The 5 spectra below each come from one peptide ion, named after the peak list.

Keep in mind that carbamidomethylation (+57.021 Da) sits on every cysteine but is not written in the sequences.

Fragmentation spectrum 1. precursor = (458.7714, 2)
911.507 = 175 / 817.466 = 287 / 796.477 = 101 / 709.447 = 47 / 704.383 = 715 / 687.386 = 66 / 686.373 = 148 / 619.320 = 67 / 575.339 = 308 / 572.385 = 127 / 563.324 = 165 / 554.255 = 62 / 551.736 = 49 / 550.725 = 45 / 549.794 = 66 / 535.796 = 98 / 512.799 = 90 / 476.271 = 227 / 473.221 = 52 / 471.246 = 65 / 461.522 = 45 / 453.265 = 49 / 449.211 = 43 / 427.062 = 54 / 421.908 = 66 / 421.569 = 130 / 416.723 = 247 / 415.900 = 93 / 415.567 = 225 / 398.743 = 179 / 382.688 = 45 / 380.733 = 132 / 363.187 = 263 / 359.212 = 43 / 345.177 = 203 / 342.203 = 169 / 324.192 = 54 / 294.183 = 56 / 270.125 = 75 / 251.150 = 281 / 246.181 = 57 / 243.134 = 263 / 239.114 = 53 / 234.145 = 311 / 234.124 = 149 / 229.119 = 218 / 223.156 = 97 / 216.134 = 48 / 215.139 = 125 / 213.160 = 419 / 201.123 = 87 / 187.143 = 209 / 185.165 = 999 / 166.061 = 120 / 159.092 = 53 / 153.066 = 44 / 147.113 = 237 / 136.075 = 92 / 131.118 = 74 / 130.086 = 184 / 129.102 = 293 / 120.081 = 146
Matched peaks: 129.102 -> y1-H2O, 130.086 -> y1-NH3, 147.113 -> y1, 185.165 -> a2, 201.123 -> internal-EV-CO, 213.160 -> b2, 215.139 -> internal-LE-CO, 216.134 -> y2-H2O, 229.119 -> internal-EV, 234.145 -> y2, 243.134 -> internal-LE, 324.192 -> b3-H2O, 342.203 -> b3, 345.177 -> y3-H2O, 363.187 -> y3, 471.246 -> internal-EVIE, 476.271 -> y4, 575.339 -> y5, 686.373 -> y6-H2O, 704.383 -> y6, 817.466 -> y7
Rank 1: VLEVIESK
P(correct): 99%

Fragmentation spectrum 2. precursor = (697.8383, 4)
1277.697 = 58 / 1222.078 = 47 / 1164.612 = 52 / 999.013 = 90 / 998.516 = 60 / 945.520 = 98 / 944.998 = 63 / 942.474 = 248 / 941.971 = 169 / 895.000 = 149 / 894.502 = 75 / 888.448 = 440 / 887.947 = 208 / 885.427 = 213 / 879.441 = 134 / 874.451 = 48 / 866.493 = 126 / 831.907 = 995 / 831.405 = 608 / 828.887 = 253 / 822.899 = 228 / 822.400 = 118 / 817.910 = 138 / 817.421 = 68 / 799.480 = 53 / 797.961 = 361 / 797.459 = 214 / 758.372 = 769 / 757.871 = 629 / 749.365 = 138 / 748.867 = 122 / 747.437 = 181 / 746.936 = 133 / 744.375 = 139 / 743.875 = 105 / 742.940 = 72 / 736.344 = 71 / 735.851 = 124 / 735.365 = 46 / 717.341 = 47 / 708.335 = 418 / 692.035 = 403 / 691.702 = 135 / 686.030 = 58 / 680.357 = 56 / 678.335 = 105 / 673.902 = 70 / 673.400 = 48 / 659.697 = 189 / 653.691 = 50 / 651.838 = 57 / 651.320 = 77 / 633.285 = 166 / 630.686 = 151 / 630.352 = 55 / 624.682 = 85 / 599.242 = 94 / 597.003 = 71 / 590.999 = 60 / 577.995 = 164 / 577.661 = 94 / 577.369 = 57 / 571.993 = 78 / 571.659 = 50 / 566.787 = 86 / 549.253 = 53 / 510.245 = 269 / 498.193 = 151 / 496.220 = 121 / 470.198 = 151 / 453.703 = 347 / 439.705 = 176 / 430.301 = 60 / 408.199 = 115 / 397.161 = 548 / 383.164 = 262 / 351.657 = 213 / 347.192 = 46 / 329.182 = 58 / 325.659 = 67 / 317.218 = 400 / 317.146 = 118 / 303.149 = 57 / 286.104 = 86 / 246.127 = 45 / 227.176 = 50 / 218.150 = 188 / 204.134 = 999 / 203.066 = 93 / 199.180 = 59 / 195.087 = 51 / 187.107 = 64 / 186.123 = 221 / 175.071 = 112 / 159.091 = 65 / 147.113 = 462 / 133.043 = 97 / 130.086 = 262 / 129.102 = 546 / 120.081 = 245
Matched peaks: 129.102 -> y1-H2O, 130.086 -> y1-NH3, 133.043 -> imm C(cam), 147.113 -> y1, 159.091 -> imm W, 218.150 -> y2, 317.146 -> b5^2, 329.182 -> y3-H2O, 347.192 -> y3, 397.161 -> b6^2, 453.703 -> b7^2, 510.245 -> b8^2, 549.253 -> y5, 566.787 -> b9^2, 633.285 -> b5, 678.335 -> y12^2, 708.335 -> b11-H2O^2, 717.341 -> b11^2, 735.851 -> y13^2, 757.871 -> b12-H2O^2, 758.372 -> b12-H2O^2 isotope, 828.887 -> y14^2, 885.427 -> y15^2, 941.971 -> y16^2, 942.474 -> y16^2 isotope, 998.516 -> y17^2, 999.013 -> y17^2 isotope
Rank 1: HRSDHCILLWDVYRGSMLSDEAK
P(correct): 99%

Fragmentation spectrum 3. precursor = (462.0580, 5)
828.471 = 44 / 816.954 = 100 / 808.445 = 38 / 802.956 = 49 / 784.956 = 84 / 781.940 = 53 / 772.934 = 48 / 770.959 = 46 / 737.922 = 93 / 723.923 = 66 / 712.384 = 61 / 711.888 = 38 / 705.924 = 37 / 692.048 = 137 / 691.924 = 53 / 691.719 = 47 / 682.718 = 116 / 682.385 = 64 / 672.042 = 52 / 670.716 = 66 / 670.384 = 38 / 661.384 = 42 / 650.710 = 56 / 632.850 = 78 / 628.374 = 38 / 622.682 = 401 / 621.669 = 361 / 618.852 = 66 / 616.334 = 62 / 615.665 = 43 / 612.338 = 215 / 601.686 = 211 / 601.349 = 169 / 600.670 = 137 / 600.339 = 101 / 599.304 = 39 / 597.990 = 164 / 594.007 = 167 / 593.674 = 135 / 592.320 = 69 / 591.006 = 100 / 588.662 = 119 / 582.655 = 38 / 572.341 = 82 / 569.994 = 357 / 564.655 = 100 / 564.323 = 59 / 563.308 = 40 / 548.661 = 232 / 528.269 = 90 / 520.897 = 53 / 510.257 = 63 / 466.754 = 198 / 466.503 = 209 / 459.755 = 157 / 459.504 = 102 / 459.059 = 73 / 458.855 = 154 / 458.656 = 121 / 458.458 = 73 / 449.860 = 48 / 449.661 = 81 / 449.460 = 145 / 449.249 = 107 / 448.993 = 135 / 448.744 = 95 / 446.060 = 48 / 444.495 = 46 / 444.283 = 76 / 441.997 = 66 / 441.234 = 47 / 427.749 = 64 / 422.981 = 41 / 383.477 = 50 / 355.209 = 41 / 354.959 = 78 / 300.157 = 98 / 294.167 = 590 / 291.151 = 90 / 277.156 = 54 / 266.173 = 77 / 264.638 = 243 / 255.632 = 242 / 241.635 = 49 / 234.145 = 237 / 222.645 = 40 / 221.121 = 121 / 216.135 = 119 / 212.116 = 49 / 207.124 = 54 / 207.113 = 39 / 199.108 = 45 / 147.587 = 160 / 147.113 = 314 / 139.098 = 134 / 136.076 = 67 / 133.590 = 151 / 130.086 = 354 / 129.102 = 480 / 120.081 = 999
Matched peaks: 120.081 -> imm F, 129.102 -> y1-H2O, 130.086 -> y1-NH3, 147.113 -> y1, 147.587 -> b2^2, 212.116 -> b3-H2O^2, 216.135 -> y2-H2O, 221.121 -> b3^2, 222.645 -> y4^2, 234.145 -> y2, 255.632 -> b4-H2O^2, 264.638 -> b4^2, 266.173 -> a2, 291.151 -> b5-H2O^2, 294.167 -> b2, 300.157 -> b5^2, 441.234 -> b3, 444.283 -> y4, 449.249 -> b11^3, 458.458 -> precursor-H2O^5, 458.656 -> precursor-NH3^5, 458.855 -> precursor-NH3^5 isotope, 459.059 -> precursor-NH3^5 2nd isotope, 510.257 -> b4-H2O, 528.269 -> b4, 569.994 -> y15^3, 593.674 -> y16^3, 594.007 -> y16^3 isotope, 597.990 -> b15^3, 599.304 -> b5, 621.669 -> b16^3, 622.682 -> y17^3, 628.374 -> y11-H2O^2, 691.719 -> b18^3
Rank 1: RHFSAPSHIRRVLM[Oxidation]SAPLSK
P(correct): 90%

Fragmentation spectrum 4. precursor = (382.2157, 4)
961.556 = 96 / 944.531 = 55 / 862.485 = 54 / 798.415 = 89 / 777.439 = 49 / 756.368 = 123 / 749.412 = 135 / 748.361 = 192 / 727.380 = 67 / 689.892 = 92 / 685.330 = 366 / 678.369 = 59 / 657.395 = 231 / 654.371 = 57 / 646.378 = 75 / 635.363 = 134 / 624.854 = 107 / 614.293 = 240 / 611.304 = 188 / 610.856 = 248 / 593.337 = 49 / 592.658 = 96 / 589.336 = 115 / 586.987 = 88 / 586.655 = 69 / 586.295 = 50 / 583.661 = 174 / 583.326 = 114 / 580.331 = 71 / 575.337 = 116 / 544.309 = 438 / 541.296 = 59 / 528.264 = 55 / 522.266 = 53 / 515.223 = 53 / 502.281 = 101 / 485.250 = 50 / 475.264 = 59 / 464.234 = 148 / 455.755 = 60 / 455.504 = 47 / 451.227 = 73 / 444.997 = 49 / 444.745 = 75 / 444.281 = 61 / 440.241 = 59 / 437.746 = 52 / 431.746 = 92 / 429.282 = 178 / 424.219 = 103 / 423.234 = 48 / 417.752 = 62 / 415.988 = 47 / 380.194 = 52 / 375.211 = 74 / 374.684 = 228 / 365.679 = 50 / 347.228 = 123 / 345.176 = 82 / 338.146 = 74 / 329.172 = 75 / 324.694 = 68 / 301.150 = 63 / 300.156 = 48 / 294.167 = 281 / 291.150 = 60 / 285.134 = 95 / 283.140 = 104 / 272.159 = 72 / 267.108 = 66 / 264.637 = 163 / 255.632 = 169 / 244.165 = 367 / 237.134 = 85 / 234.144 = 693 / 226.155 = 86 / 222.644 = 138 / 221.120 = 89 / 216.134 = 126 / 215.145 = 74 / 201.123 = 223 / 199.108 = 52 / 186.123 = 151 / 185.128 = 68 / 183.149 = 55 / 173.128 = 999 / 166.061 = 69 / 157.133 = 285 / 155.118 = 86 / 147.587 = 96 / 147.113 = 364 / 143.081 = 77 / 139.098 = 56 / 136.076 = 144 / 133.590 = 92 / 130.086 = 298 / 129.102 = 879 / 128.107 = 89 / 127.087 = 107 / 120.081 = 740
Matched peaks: 129.102 -> y1-H2O, 130.086 -> y1-NH3, 136.076 -> imm Y, 143.081 -> b2, 147.113 -> y1, 215.145 -> y4^2, 226.155 -> y2-H2O, 244.165 -> y2, 429.282 -> y4, 522.266 -> b5, 544.309 -> y5, 657.395 -> y6, 685.330 -> b6, 756.368 -> b7
Rank 1: AAEHLYAIIDGKPK
P(correct): 99%

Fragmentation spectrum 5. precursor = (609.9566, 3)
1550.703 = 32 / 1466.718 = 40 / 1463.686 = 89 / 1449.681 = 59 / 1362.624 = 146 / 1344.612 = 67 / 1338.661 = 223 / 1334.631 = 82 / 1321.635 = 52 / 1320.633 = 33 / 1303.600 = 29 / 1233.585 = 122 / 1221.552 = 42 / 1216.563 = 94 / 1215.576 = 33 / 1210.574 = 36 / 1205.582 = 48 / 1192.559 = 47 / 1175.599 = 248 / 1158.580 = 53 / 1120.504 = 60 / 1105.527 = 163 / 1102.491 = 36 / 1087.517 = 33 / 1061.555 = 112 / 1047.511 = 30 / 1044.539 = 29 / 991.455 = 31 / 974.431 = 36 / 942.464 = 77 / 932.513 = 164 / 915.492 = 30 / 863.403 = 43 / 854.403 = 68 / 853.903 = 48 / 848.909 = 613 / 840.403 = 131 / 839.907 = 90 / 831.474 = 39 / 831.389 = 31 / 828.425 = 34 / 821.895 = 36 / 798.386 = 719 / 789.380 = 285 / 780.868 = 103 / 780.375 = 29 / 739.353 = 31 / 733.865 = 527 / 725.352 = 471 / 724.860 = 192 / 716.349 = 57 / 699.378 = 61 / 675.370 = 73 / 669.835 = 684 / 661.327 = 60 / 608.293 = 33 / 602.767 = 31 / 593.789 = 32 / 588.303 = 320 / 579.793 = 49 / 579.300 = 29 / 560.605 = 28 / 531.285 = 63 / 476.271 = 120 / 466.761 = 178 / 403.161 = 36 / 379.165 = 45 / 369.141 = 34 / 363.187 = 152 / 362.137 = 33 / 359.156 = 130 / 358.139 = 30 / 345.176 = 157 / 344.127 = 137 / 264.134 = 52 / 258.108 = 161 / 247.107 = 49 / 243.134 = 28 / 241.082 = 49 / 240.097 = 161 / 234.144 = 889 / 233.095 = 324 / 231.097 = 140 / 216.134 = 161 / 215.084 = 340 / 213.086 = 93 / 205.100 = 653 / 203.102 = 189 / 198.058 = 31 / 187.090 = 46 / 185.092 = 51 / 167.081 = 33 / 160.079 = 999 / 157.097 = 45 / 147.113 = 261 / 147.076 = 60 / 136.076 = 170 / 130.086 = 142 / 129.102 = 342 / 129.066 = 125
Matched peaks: 129.102 -> y1-H2O, 130.086 -> y1-NH3, 136.076 -> imm Y, 147.113 -> y1, 203.102 -> internal-TE-CO, 205.100 -> a2, 213.086 -> internal-TE-H2O, 215.084 -> b2-H2O, 216.134 -> y2-H2O, 231.097 -> internal-TE, 233.095 -> b2, 234.144 -> y2, 240.097 -> internal-EQ-H2O, 243.134 -> internal-LE, 258.108 -> internal-EQ, 344.127 -> b3-H2O, 345.176 -> y3-H2O, 359.156 -> internal-TEQ, 362.137 -> b3, 363.187 -> y3, 466.761 -> y8^2, 476.271 -> y4, 531.285 -> y9^2, 579.300 -> y10-H2O^2, 579.793 -> y10-NH3^2, 588.303 -> y10^2, 661.327 -> y11-NH3^2, 669.835 -> y11^2, 675.370 -> y6, 724.860 -> y12-H2O^2, 725.352 -> y12-NH3^2, 733.865 -> y12^2, 789.380 -> y13-H2O^2, 798.386 -> y13^2, 831.474 -> y7, 839.907 -> y14-H2O^2, 840.403 -> y14-NH3^2, 848.909 -> y14^2, 915.492 -> y8-NH3, 932.513 -> y8, 1044.539 -> y9-NH3, 1061.555 -> y9, 1158.580 -> y10-NH3, 1175.599 -> y10, 1321.635 -> y11-NH3, 1338.661 -> y11, 1449.681 -> y12-NH3, 1466.718 -> y12
Rank 1: MTEQYNETRAQLESK
P(correct): 99%

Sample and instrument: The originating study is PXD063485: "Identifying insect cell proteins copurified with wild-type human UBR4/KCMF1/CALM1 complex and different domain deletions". Sampled organism(s): Trichoplusia ni. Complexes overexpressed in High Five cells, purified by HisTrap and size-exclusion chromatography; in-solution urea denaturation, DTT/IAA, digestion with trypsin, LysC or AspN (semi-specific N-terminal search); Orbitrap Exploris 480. Experimental condition: strain: High Five cells; material: purified recombinant human UBR4/KCMF1/CALM1 complex with copurified insect proteins; extract: HisTrap affinity and size-exclusion purification. The protease here was trypsin. Fragmentation by HCD; spectra measured on Orbitrap Exploris 480.